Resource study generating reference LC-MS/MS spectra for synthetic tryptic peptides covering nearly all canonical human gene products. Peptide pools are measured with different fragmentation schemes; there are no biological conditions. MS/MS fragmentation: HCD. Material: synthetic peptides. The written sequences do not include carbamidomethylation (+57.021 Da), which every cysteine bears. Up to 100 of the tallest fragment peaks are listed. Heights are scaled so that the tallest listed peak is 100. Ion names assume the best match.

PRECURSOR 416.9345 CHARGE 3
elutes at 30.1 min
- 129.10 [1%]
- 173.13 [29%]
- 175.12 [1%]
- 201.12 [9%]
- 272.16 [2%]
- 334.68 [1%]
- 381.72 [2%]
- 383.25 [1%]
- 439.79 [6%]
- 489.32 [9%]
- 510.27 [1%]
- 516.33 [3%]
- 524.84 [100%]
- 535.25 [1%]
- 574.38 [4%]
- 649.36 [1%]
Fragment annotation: y9++ 524.84, a2 173.13, y8++ 489.32, b2 201.12, y7++ 439.79, y10++ 574.38, y9-NH3++ 516.33, b3 272.16, y6++ 383.25, y1 175.12
Candidate sequences: {"TVAVIALHRLR": "99%"}
Modified residues: none; Chemical formula: C56H101N19O13; Theoretical neutral mass: 1247.7826 Da; Precursor mass error: -0.8 ppm; Backbone bonds with an ion: 6 of 10; Measured neutral mass: 1247.782 Da; Order taken from the database: A6-L10